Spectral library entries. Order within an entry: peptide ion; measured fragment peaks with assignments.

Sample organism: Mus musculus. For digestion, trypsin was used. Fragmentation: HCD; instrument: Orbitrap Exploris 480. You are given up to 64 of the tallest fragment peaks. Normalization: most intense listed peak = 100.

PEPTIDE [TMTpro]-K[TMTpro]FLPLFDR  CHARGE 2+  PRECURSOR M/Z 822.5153
mz=112.088 int=4.81 (imm. R-NH3)
mz=116.071 int=4.32
mz=158.093 int=5.13 (y1-NH3)
mz=175.120 int=66.22 (y1)
mz=183.150 int=3.02
mz=211.145 int=4.45
mz=230.171 int=18.33
mz=273.120 int=2.99 (y2-NH3)
mz=290.146 int=4.15 (y2)
mz=305.215 int=7.89 (whole tag)
mz=388.289 int=4.21
mz=420.189 int=3.33 (y3-NH3)
mz=437.216 int=3.87 (y3)
mz=442.797 int=5.12
mz=473.241 int=4.15 (internal PLFD)
mz=485.342 int=4.00
mz=499.340 int=14.88
mz=582.401 int=2.91
mz=583.399 int=4.46
mz=587.321 int=3.25
mz=604.409 int=4.94 (b5++)
mz=630.327 int=5.60 (y5-NH3)
mz=647.353 int=30.20 (y5)
mz=729.470 int=4.42
mz=730.469 int=4.72
mz=735.458 int=4.51 (b7++)
mz=737.519 int=15.08 (b1)
mz=760.438 int=10.35 (y6)
mz=768.509 int=2.92
mz=814.000 int=3.89 (prec-NH3++)
mz=814.559 int=3.33
mz=815.560 int=4.29
mz=836.537 int=3.37
mz=840.545 int=6.65
mz=841.549 int=7.49
mz=842.554 int=12.45
mz=856.593 int=4.22 (a2)
mz=884.589 int=10.34 (b2)
mz=907.507 int=13.24 (y7)
mz=969.679 int=5.21 (a3)
mz=997.673 int=11.97 (b3)
mz=1308.772 int=2.98
mz=1312.780 int=5.24
mz=1314.787 int=10.24
mz=1315.787 int=10.80
mz=1339.810 int=4.89
mz=1396.832 int=3.58
mz=1414.854 int=15.97
mz=1464.867 int=2.97
mz=1465.859 int=5.26
mz=1468.867 int=5.57
mz=1469.876 int=9.96
mz=1471.877 int=21.95
mz=1481.890 int=13.63
mz=1482.885 int=25.72
mz=1485.891 int=16.74
mz=1486.891 int=51.08
mz=1487.895 int=53.69
mz=1488.900 int=96.79
mz=1489.899 int=100.00
mz=1514.887 int=3.08
mz=1515.892 int=3.16
mz=1516.894 int=4.18
mz=1517.895 int=5.13
Confidence in the match: very high, 99%